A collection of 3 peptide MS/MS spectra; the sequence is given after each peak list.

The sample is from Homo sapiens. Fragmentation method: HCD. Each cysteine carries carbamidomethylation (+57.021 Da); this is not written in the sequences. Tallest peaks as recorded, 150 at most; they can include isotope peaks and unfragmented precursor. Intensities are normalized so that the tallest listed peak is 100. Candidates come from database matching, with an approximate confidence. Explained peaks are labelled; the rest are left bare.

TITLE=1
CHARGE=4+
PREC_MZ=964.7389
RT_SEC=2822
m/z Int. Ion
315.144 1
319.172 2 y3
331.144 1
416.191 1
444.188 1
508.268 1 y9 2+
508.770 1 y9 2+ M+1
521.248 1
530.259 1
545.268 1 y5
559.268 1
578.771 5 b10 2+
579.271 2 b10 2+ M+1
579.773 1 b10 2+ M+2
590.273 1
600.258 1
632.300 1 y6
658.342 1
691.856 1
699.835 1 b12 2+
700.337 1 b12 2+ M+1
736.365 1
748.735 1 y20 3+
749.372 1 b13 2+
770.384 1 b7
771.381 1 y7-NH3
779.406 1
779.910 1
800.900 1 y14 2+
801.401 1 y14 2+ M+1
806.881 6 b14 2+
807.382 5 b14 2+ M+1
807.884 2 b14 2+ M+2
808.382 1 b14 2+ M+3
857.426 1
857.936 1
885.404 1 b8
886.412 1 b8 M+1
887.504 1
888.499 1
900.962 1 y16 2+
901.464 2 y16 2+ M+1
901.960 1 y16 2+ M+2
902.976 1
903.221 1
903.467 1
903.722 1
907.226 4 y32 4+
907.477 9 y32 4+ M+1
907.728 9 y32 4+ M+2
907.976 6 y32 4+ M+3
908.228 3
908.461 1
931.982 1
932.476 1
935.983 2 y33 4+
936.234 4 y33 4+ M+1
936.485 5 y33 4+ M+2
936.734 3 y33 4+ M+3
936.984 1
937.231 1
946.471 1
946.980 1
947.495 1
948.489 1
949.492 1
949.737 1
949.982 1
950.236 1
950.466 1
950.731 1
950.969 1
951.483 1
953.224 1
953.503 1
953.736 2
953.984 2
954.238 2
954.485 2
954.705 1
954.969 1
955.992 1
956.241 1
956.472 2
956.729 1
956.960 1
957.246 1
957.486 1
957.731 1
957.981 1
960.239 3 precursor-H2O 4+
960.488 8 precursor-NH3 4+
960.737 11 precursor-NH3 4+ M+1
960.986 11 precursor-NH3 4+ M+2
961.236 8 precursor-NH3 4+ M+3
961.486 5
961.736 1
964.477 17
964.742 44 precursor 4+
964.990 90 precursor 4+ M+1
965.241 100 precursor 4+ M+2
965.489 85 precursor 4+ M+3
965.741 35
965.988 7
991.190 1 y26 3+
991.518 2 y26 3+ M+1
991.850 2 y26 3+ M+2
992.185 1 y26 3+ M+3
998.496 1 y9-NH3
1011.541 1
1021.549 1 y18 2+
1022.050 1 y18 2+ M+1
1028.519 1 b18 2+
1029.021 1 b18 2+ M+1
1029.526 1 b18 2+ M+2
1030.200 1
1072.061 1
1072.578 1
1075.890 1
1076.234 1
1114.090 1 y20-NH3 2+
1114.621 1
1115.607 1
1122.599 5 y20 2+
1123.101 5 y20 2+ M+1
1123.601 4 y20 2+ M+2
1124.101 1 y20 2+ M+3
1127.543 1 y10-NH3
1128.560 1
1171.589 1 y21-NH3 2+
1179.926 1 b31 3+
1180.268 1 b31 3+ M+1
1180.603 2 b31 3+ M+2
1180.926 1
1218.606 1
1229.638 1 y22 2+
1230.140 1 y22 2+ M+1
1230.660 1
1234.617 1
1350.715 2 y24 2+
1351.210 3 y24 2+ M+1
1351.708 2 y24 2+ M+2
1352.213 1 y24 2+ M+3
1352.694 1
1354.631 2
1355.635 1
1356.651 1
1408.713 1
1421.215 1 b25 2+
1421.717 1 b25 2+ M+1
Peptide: DDANVVRDRDLEVDTTLKSLSQQIENIRSPEGSR
Chance of being right: 0.90

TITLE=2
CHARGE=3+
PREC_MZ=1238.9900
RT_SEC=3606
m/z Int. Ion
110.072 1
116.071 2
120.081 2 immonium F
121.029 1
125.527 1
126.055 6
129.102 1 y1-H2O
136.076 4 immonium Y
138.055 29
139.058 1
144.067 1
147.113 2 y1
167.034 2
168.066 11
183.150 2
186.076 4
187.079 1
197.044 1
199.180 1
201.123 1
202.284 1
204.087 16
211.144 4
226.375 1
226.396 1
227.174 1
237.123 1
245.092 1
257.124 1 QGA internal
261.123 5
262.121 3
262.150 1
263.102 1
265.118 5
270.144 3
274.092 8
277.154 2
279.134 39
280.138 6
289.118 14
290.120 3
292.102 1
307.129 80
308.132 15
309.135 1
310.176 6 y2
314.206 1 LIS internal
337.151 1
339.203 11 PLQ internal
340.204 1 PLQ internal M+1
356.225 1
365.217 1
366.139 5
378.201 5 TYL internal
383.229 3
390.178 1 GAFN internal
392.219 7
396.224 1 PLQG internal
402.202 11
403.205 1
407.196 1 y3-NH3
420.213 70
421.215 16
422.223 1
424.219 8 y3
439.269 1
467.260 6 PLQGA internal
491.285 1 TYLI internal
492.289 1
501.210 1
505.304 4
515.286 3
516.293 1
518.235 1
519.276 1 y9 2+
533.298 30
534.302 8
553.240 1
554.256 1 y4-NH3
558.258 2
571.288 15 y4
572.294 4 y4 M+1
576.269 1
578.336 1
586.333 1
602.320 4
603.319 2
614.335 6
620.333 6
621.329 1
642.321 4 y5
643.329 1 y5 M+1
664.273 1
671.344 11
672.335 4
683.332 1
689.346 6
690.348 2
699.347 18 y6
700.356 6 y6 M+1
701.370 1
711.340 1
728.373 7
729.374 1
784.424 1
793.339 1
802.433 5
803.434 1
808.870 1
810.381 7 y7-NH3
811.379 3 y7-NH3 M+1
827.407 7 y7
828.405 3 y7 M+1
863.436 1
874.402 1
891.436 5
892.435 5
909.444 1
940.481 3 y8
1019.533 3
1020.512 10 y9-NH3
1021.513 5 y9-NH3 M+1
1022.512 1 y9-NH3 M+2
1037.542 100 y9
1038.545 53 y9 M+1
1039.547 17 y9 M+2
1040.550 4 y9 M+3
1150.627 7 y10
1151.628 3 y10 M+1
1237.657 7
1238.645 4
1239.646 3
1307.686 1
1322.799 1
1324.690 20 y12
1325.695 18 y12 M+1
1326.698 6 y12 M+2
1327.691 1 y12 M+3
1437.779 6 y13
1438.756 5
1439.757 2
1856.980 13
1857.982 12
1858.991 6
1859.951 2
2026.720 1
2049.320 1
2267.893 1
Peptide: TAVLAVQTELKECMVVKTYLISSIPLQGAFNYK
Chance of being right: 0.90

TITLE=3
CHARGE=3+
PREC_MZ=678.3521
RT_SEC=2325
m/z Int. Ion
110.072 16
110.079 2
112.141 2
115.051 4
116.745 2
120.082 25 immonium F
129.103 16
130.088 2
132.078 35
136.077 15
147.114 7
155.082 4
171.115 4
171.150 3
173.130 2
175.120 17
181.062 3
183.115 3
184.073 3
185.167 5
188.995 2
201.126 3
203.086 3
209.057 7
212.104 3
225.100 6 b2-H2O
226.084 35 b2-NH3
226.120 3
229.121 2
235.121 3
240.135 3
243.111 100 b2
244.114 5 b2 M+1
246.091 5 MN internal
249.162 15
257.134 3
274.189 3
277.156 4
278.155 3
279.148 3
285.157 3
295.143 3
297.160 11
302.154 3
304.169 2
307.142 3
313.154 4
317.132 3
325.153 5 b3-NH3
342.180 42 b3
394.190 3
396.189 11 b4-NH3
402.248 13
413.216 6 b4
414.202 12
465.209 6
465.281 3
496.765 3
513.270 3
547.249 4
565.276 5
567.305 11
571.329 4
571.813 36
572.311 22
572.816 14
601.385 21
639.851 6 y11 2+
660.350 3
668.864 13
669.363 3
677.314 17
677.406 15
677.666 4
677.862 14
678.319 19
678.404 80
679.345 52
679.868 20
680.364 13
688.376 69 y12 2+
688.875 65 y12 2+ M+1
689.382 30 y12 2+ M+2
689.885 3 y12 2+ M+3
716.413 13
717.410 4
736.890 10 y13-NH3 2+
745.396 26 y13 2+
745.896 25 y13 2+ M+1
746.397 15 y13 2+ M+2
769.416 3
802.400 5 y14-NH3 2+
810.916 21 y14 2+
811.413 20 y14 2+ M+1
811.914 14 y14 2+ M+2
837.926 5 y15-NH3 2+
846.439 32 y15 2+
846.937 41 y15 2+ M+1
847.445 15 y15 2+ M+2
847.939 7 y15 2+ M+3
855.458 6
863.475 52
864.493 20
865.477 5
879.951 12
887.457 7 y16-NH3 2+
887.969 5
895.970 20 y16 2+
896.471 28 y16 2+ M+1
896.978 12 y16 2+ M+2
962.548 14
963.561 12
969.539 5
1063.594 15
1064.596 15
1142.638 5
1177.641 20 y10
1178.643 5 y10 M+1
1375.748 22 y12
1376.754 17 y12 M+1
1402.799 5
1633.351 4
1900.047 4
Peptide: NQVAMNPTN[Deamidated]TVFDAKRLI
Chance of being right: 0.90